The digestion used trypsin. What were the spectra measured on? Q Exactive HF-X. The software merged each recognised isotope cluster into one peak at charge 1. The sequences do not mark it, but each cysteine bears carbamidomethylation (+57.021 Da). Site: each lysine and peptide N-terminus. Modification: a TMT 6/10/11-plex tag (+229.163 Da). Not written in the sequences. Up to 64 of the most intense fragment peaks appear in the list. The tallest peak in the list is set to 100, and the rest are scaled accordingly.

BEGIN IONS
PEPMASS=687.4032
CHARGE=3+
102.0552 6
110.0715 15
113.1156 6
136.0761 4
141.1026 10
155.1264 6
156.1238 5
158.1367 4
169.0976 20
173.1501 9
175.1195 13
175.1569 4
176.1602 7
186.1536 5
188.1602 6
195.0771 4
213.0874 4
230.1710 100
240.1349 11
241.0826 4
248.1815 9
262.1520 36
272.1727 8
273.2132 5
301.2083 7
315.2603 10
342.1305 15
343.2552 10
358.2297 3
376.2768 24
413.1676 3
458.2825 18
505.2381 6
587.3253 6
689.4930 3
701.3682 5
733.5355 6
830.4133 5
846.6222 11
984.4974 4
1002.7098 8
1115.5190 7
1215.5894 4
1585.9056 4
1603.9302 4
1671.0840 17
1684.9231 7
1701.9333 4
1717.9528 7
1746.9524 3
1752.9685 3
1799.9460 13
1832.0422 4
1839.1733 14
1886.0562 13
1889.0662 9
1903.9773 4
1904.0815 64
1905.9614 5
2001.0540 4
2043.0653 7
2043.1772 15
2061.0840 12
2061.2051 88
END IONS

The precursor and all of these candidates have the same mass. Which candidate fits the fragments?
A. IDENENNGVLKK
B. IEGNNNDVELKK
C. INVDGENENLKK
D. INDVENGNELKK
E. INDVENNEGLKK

Selected: A, IDENENNGVLKK. b and y ions matched: 12 for A, 6 for B, 7 for C, 7 for D and 7 for E.

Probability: 0.99
Ions assigned:
* 102.0552 = immonium E
* 230.1710 = tag ion
* 315.2603 = a1
* 343.2552 = b1
* 376.2768 = y1
* 458.2825 = b2
* 587.3253 = b3
* 701.3682 = b4
* 733.5355 = y2
* 830.4133 = b5
* 846.6222 = y3
* 1002.7098 = y5
* 1115.5190 = b8
* 1585.9056 = y10-NH3
* 1684.9231 = b11
* 1717.9528 = y11